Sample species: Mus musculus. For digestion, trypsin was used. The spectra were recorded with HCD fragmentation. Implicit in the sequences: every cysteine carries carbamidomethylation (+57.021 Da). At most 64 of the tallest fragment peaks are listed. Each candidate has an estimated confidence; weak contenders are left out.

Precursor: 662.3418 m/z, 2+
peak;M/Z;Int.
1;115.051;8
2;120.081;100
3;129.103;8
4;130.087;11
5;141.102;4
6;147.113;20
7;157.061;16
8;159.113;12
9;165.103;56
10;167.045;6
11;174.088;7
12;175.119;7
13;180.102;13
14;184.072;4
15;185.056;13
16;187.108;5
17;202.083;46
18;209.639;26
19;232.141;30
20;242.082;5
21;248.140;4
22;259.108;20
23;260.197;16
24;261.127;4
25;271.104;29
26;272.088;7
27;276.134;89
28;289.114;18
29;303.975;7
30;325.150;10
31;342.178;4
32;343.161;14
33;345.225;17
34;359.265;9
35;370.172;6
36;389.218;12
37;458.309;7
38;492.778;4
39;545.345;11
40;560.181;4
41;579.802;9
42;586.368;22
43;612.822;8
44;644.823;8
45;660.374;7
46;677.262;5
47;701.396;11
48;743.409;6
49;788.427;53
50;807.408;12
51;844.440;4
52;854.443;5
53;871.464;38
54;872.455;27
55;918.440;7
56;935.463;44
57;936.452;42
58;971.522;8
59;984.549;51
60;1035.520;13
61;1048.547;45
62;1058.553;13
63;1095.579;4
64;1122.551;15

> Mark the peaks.
175.12 y1 +R, 232.14 y2 +G, 345.23 y3 +I, 458.31 y4 +I, 586.37 y5 +Q, 701.40 y6 +D, 788.43 y7 +S, 935.46 y8 +M(+15.99), 1048.55 y9 +I, 276.13 b2 +FQ, 389.22 b3 +I, 871.46 y8-CH4SO, 918.44 y8-NH3, 984.55 y9-CH4SO, 579.80 y10-H2O 2+, 259.11 b2-NH3, 248.14 a2, 261.13 int IM(+15.99), 120.08 imm F

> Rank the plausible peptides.
FQIM(+15.99)SDQIIGR [very strong]
Likely also present: SNSVEM(+15.99)DWVLK (2+), giving 147.11 y1, 202.08 b2, 260.20 y2, 289.11 b3, 359.27 y3, 545.35 y4, 660.37 y5, 807.41 y6, 936.45 y7, 1035.52 y8, 1122.55 y9